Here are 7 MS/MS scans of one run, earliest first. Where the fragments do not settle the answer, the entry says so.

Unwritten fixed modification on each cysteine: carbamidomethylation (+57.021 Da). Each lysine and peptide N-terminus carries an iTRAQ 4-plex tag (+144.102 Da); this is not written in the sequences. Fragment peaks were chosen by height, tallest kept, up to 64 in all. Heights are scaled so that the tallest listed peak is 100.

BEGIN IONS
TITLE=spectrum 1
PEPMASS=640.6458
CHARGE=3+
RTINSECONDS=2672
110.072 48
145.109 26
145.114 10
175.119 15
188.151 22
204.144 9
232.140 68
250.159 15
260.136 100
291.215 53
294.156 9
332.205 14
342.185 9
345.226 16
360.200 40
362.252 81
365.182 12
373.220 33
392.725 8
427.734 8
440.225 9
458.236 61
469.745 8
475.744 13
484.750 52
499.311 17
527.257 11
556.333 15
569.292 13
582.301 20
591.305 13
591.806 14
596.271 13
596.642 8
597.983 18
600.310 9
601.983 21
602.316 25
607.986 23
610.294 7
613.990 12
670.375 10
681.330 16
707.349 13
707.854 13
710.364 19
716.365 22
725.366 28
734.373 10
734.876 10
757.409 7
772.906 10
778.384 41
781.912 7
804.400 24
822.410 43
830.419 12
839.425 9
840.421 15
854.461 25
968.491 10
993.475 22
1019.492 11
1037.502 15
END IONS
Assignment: DIPGRESS(+79.97)PSNGHAK - 85% or DIPGRES(+79.97)SPSNGHAK - 10%
Positional isomers that this scan does not fully resolve.
Elemental formula: C71[13C]6H127N24[15N]2O29P
Peak assignments, assuming the first: 291.22 (y1), 362.25 (y2), 499.31 (y3), 250.16 (y3^2), 556.33 (y4), 670.38 (y5), 757.41 (y6), 854.46 (y7), 427.73 (y7^2), 260.14 (b1), 373.22 (b2), 725.37 (y13-98^2), 781.91 (y14-98^2), 968.49 (b8-98), 484.75 (b8-98^2), 232.14 (a1), 345.23 (a2), 607.99 (precursor-98^3), 440.23 (int(PGRE)), 527.26 (int(PGRES)), 110.07 (H immonium), 145.11 (tag ion)

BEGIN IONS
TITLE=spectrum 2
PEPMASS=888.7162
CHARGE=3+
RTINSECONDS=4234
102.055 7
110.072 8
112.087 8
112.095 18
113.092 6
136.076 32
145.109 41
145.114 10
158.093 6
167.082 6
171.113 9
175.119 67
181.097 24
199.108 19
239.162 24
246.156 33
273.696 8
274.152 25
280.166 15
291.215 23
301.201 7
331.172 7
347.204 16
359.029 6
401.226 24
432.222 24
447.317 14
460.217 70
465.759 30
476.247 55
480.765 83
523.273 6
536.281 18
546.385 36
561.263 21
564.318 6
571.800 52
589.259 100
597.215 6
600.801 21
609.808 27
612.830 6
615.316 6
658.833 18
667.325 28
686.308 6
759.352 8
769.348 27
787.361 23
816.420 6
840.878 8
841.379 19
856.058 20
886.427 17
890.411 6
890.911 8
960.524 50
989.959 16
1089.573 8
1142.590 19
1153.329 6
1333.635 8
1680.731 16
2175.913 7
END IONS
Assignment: EGEEPTVYS(+79.97)DDEEPKDETAR - 99%
Elemental formula: C102[13C]6H167N26[15N]2O48P
Peak assignments: 175.12 (y1), 246.16 (y2), 347.20 (y3), 476.25 (y4), 960.52 (y7), 480.77 (y7^2), 1089.57 (y8), 609.81 (y9^2), 1333.64 (y10), 667.33 (y10^2), 274.15 (b1), 331.17 (b2), 460.22 (b3), 589.26 (b4), 686.31 (b5), 787.36 (b6), 886.43 (b7), 158.09 (y1-17), 536.28 (y8-18^2), 600.80 (y9-18^2), 759.35 (y12-98^2), 840.88 (y13-98^2), 890.41 (y14-98^2), 769.35 (b6-18), 432.22 (a3), 561.26 (a4), 856.06 (precursor-98^3), 171.11 (int(PT-28)), 181.10 (int(PT-18)), 199.11 (int(PT)), 102.06 (E immonium), 112.09 (R-17 immonium), 136.08 (Y immonium), 145.11 (tag ion), 890.91 (y14-98^2 iso1)

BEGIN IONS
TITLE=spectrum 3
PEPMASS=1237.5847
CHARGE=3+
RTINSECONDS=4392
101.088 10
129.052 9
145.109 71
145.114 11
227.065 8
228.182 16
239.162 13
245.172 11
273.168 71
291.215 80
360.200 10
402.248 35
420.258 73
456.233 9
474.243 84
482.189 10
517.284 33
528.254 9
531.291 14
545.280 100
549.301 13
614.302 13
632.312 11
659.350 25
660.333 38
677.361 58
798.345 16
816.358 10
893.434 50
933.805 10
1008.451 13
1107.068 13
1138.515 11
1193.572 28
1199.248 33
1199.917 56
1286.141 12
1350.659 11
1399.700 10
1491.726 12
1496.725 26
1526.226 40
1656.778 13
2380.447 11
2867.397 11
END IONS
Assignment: QSNASS(+79.97)DVEVEEKETNVSKEDTDQEEK - 90% or QSNAS(+79.97)SDVEVEEKETNVSKEDTDQEEK - 5%
Positional isomers that this scan does not fully resolve.
Elemental formula: C137[13C]12H245N38[15N]4O65P
Peak assignments, assuming the first: 291.22 (y1), 420.26 (y2), 549.30 (y3), 677.36 (y4), 893.43 (y6), 1496.73 (y10), 273.17 (b1), 360.20 (b2), 474.24 (b3), 545.28 (b4), 632.31 (b5), 402.25 (y2-18), 531.29 (y3-18), 659.35 (y4-18), 660.33 (y4-17), 456.23 (b3-18), 528.25 (b4-17), 614.30 (b5-18), 816.36 (b7-98), 245.17 (a1), 517.28 (a4), 145.11 (tag ion)

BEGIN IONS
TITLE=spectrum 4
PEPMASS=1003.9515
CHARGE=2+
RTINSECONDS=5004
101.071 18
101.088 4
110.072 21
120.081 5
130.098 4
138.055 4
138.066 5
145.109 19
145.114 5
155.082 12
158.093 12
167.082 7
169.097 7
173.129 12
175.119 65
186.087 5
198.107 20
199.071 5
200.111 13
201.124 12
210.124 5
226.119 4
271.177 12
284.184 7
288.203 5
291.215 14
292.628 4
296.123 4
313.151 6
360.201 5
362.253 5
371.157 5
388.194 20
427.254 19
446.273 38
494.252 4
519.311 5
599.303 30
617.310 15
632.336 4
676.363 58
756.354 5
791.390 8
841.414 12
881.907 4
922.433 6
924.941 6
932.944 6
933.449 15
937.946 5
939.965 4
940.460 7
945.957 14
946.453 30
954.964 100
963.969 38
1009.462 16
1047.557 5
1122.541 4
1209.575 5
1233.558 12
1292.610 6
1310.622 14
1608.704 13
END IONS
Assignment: RGS(+79.97)GDTSISMDTEASIR - 85% or RGSGDT(+79.97)SISMDTEASIR - 10%
Positional isomers that this scan does not fully resolve.
Elemental formula: C73[13C]3H132N24[15N]O34PS
Peak assignments, assuming the first: 175.12 (y1), 288.20 (y2), 446.27 (y4), 676.36 (y6), 791.39 (y7), 922.43 (y8), 1009.46 (y9), 1122.54 (y10), 1209.58 (y11), 1310.62 (y12), 158.09 (y1-17), 271.18 (y2-17), 1292.61 (y12-18), 1608.70 (y16-98), 427.25 (b3-98), 599.30 (b5-98), 494.25 (b9-98^2), 1233.56 (b11-98), 954.96 (precursor-98^2), 173.13 (int(SI-28)), 201.12 (int(SI)), 145.11 (tag ion)

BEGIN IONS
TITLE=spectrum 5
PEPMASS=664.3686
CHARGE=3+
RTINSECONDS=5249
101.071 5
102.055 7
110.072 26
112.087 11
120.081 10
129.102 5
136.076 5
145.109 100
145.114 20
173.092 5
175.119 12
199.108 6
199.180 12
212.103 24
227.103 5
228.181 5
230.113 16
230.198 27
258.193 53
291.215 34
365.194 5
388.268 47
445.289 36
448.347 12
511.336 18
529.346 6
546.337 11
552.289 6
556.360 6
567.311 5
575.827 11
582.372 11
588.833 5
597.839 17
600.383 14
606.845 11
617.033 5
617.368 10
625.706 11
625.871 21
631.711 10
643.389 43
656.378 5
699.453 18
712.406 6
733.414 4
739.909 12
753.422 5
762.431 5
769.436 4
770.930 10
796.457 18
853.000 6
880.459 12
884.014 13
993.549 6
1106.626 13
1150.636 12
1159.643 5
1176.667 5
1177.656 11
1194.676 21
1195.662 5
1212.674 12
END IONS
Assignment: LIGTAVPQRTS(+79.97)PTGPK - 90% or LIGTAVPQRT(+79.97)SPTGPK - 5%
Positional isomers that this scan does not fully resolve.
Elemental formula: C79[13C]6H148N23[15N]2O27P
Peak assignments, assuming the first: 291.22 (y1), 388.27 (y2), 445.29 (y3), 546.34 (y4), 643.39 (y5), 258.19 (b1), 529.35 (b4), 600.38 (b5), 699.45 (b6), 712.41 (y6-98), 1194.68 (y10-98), 597.84 (y10-98^2), 733.41 (y13-98^2), 511.34 (b4-18), 582.37 (b5-18), 625.87 (b11-98^2), 230.20 (a1), 631.71 (precursor-98^3), 173.09 (int(TA)), 199.11 (int(PT)), 212.10 (int(GTA-18)), 230.11 (int(GTA)), 101.07 (Q immonium), 112.09 (R-17 immonium), 145.11 (tag ion)

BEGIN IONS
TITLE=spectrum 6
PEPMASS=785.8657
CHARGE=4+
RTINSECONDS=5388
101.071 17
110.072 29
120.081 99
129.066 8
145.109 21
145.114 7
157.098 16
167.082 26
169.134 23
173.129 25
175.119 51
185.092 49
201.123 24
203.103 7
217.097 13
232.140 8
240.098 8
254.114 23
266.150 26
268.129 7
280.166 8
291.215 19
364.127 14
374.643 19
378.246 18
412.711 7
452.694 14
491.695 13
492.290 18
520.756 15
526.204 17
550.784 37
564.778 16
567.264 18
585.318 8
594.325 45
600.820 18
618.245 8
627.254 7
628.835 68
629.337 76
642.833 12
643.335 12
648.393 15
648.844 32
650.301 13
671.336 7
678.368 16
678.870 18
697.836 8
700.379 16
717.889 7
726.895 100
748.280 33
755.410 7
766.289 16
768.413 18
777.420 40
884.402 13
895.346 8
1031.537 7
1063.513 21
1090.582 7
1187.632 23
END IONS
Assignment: HS(+79.97)SETFSSTTTVTPVS(+79.97)PSFAHNSKR - 55% or HSS(+79.97)ETFSSTTTVTPVS(+79.97)PSFAHNSKR - 30%
Positional isomers that this scan does not fully resolve.
Peak assignments, assuming the first: 175.12 (y1), 648.39 (y4), 1090.58 (y8), 1187.63 (y9), 594.33 (y9^2), 766.29 (b5), 585.32 (y9-18^2), 628.84 (y10-98^2), 678.37 (y11-98^2), 726.90 (y12-98^2), 777.42 (y13-98^2), 567.26 (b4-98), 748.28 (b5-18), 374.64 (b5-18^2), 895.35 (b6-18), 491.70 (b7-18^2), 157.10 (int(PS-28)), 167.08 (int(PS-18)), 173.13 (int(TV-28)), 185.09 (int(PS)), 201.12 (int(TV)), 203.10 (int(TT)), 364.13 (int(PVS(+79.97))), 110.07 (H immonium), 120.08 (F immonium), 145.11 (tag ion), 629.34 (y10-98^2 iso1), 678.87 (y11-98^2 iso1)

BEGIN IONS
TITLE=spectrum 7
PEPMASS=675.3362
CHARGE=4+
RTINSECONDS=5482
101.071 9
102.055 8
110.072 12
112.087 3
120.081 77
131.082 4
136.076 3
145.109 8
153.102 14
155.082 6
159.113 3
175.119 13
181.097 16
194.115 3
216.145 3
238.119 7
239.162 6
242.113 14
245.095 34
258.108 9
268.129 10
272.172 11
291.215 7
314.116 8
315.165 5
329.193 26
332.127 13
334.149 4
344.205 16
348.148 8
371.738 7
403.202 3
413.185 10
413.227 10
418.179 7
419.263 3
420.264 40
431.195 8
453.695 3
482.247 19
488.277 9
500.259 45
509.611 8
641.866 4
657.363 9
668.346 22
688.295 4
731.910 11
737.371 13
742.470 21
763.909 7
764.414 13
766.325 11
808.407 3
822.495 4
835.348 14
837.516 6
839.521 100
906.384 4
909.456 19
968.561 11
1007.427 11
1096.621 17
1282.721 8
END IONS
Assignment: AQS(+79.97)SPASATFPM(+15.99)SVQEPPTKPR - 55% or AQSS(+79.97)PASATFPM(+15.99)SVQEPPTKPR - 45%
Positional isomers that this scan does not fully resolve.
Peak assignments, assuming the first: 175.12 (y1), 272.17 (y2), 742.47 (y5), 371.74 (y5^2), 839.52 (y6), 420.26 (y6^2), 968.56 (y7), 1096.62 (y8), 1282.72 (y10), 641.87 (y10^2), 763.91 (y12^2), 509.61 (y12^3), 216.15 (b1), 344.21 (b2), 766.33 (b6), 822.50 (y6-17), 731.91 (y12-64^2), 413.23 (b3-98), 500.26 (b4-98), 668.35 (b6-98), 835.35 (b7-18), 906.38 (b8-18), 1007.43 (b9-18), 245.10 (int(PM(+15.99))), 258.11 (int(QE)), 314.12 (int(PM(+15.99)S-18)), 315.17 (int(SVQ)), 332.13 (int(PM(+15.99)S)), 431.20 (int(PM(+15.99)SV)), 688.30 (int(PM(+15.99)SVQE)), 101.07 (Q immonium), 102.06 (E immonium), 112.09 (R-17 immonium), 120.08 (F immonium), 145.11 (tag ion)

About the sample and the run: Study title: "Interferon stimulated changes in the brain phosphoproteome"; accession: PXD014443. Organism of origin: Mus musculus. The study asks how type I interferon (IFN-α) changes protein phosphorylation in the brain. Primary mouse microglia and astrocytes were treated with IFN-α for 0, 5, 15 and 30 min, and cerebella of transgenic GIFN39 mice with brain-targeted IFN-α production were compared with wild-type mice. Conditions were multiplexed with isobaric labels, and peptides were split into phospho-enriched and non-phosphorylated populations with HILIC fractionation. The sample: material: primary astrocytes; extract: singly phosphorylated peptides; fraction: 2. Digested with trypsin. The data come from Q Exactive.